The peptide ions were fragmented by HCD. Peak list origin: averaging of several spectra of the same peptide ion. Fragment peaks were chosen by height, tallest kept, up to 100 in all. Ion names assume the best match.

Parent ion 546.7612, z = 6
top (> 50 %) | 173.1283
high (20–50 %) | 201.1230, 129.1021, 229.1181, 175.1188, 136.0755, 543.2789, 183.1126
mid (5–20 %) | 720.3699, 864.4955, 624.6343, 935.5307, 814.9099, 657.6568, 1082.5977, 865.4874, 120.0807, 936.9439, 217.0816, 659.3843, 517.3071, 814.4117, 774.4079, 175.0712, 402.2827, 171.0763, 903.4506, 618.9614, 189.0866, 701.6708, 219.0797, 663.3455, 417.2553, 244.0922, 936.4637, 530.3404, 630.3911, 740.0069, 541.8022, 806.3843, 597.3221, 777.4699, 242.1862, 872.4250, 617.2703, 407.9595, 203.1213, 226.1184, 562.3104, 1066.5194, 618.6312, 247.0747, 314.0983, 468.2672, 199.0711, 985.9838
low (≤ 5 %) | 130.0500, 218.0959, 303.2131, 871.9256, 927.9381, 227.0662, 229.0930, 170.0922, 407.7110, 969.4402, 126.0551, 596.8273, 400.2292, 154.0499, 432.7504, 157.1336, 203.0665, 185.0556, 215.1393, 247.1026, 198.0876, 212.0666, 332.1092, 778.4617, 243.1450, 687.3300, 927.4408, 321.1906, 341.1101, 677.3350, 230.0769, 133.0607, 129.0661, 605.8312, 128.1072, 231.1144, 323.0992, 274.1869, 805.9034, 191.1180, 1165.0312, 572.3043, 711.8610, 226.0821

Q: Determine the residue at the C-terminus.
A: Arginine, symbol R.

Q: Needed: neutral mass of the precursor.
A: First m/z − 1.00728, then × 6: 3274.524 Da.

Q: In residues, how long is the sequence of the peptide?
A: The peptide is 26 residues long.

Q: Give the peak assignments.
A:
- 175.1188: y1 +R
- 303.2131: y2 +K
- 417.2553: y3 +N
- 530.3404: y4 +I
- 659.3843: y5 +E
- 774.4079: y6 +D
- 903.4506: y7 +E
- 1066.5194: y8 +Y
- 814.4117: y12^2+
- 543.2789: y12^3+
- 871.9256: y13^2+ +D
- 624.6343: y14^3+ +E
- 985.9838: y15^2+ +V
- 657.6568: y15^3+
- 229.1181: b2 +LD
- 400.2292: y3-17
- 321.1906: y5-18^2+
- 805.9034: y12-17^2+
- 927.4408: y14-18^2+
- 927.9381: y14-17^2+
- 201.1230: a2
- 314.0983: int. DSE-18
- 332.1092: int. DSE
- 562.3104: int. YRNK
- 136.0755: imm(Y)
- 814.9099: y12^2+ 13C
- 872.4250: y13^2+ 13C

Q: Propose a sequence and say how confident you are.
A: LDSELKNMQDMVEDYRNKYEDEINKR (secure)

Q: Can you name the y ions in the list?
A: y1, y2, y3, y4, y5, y6, y7, y8, y12, y13, y14 and y15.